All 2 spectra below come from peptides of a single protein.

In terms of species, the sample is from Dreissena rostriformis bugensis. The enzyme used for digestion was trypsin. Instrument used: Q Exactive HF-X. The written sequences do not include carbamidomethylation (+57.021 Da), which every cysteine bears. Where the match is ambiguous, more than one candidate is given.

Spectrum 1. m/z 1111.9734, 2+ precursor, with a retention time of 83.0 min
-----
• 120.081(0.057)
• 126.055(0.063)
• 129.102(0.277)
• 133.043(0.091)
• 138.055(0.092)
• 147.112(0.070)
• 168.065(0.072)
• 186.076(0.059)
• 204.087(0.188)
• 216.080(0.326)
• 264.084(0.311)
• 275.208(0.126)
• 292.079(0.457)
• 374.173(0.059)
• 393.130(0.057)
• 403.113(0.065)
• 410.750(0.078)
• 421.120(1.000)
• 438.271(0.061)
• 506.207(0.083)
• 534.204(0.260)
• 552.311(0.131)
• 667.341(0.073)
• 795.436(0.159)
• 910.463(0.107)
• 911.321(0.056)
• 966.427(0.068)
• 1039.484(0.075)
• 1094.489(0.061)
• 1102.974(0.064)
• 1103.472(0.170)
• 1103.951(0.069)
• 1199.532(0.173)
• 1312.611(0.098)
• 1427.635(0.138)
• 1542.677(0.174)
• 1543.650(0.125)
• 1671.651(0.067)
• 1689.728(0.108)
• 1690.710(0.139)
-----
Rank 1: CMELFDDICEDKDNYKK
Match confidence: high
Peak annotations: y_1 = 147.112; y_2 = 275.208; y_3 = 438.271; y_4 = 552.311; y_5 = 667.341; y_6 = 795.436; y_7 = 910.463; y_9 = 1199.532; y_10 = 1312.611; y_11 = 1427.635; y_12 = 1542.677; y_13 = 1689.728; y_15(2+) = 966.427; b_2 = 292.079; b_3 = 421.120; b_4 = 534.204; b_7 = 911.321; b_13 = 1671.651; y_1-H2O = 129.102; b_3-H2O = 403.113; a_1 = 133.043; a_2 = 264.084; a_3 = 393.130; a_4 = 506.207; prec-H2O(2+) = 1102.974; prec-NH3(2+) = 1103.472; internal MEL = 374.173; immonium F = 120.081

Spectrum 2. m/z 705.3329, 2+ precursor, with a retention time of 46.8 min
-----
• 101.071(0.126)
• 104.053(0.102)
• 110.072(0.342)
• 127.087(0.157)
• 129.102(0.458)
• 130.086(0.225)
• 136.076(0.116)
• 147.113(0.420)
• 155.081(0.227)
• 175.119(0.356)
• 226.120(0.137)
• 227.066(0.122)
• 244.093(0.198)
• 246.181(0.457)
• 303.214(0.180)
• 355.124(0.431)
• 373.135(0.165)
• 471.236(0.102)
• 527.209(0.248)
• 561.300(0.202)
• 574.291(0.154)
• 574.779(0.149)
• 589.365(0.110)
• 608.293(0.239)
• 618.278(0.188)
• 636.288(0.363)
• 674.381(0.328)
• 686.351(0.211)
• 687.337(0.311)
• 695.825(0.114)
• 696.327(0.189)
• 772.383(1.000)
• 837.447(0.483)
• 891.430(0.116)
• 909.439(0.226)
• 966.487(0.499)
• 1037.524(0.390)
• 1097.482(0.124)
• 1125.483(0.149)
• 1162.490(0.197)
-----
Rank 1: EDQAEYLEEKR
Match confidence: high
Peak annotations: y_1 = 175.119; y_2 = 303.214; y_4 = 561.300; y_5 = 674.381; y_6 = 837.447; y_7 = 966.487; y_8 = 1037.524; b_3 = 373.135; b_10(2+) = 618.278; y_9-H2O(2+) = 574.291; y_9-NH3(2+) = 574.779; b_2-H2O = 227.066; b_3-H2O = 355.124; prec-H2O(2+) = 696.327; immonium Q = 101.071; immonium Y = 136.076

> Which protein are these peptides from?
Histidine kinase/HSP90-like ATPase domain-containing protein (DPMN_094843, A0A9D4L5F0, Dreissena polymorpha).

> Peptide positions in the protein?
EDQAEYLEEKR (186-196), CMELFDDICEDKDNYKK (410-426).

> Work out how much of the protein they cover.
4% coverage, from 28 of 724 residues.